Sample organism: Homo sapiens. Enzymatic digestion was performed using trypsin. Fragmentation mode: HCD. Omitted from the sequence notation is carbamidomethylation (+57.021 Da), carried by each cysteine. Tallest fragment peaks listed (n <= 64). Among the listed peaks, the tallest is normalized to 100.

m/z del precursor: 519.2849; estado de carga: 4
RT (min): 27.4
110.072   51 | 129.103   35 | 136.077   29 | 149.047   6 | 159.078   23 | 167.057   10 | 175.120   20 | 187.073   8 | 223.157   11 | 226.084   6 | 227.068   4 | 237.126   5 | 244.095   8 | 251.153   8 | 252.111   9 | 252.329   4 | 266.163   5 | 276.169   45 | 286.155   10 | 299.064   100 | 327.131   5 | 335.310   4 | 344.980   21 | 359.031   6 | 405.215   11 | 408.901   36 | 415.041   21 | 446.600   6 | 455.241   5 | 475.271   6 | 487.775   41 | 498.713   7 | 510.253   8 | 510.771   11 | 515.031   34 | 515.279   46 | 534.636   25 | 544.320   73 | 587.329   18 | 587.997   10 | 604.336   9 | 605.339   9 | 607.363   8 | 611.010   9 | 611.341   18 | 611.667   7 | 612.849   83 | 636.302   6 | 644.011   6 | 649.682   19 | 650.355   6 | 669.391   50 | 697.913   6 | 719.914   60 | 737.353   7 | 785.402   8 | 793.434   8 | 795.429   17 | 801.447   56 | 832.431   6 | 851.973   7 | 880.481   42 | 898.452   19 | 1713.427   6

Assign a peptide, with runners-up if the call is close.
* KDAGTYTLHIIKRGDETR - 99%

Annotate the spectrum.
612.849 = y10(2+), 544.320 = y9(2+), 719.914 = y12(2+), 801.447 = y13(2+), 110.072 = Imm-H, 669.391 = y11(2+), 515.279 = prec-17(4+) 13C, 276.169 = y2, 880.481 = y15(2+), 487.775 = y8(2+), 408.901 = y10(3+), 515.031 = prec-17(4+), 136.077 = Imm-Y, 534.636 = y13(3+), 159.078 = int GT, 175.120 = y1, 611.341 = y16(3+) 13C, 587.329 = y15(3+), 405.215 = y3, 223.157 = int LH-28, 252.111 = y4-17(2+), 611.010 = y16(3+), 604.336 = y10-17(2+), 187.073 = int DA, 244.095 = int DAG, 251.153 = int LH, 851.973 = y14(2+), 737.353 = b7, 832.431 = b8-18, 636.302 = b6, 446.600 = y11(3+), 237.126 = b5(2+)